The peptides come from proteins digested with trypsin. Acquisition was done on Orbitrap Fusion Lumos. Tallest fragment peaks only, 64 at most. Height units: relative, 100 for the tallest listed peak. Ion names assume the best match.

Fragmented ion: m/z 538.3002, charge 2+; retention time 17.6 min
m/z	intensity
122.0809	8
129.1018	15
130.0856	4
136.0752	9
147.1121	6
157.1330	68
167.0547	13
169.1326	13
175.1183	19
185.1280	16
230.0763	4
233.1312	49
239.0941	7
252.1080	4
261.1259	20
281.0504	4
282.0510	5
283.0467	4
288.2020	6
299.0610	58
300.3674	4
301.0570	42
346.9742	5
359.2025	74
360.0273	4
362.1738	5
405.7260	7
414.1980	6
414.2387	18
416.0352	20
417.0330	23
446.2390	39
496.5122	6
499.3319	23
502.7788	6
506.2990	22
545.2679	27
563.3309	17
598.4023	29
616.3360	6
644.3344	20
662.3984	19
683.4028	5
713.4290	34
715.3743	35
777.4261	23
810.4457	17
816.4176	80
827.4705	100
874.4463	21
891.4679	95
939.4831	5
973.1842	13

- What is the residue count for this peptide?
  The peptide is 9 residues long.

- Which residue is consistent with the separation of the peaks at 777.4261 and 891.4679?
  It works out to 114.0418, which fits asparagine (N) (residue mass 114.0429).

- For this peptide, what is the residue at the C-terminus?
  Residue: arginine (R).

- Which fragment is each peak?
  {"y1": 175.1183, "y2": 288.2020, "y4": 563.3309, "y5": 662.3984, "y6": 777.4261, "y7": 891.4679, "y7(2+)": 446.2390, "y8(2+)": 502.7788, "b2": 185.1280, "b4": 414.1980, "y4-64": 499.3319, "y5-64": 598.4023, "y6-64": 713.4290, "y7-64": 827.4705, "y7-17": 874.4463, "y7-64(2+)": 414.2387, "a2": 157.1330, "p-64(2+)": 506.2990}

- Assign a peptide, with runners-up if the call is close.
  AINDVM[Oxidation]KLR (very strong, 99%)
Likely interfering peptide: M[Oxidation]ITAVADPSR, charge 2, m/z 538.77; its peaks: b2 261.1259, y3 359.2025, b3 362.1738, y5 545.2679, y6 644.3344, y7 715.3743, y8 816.4176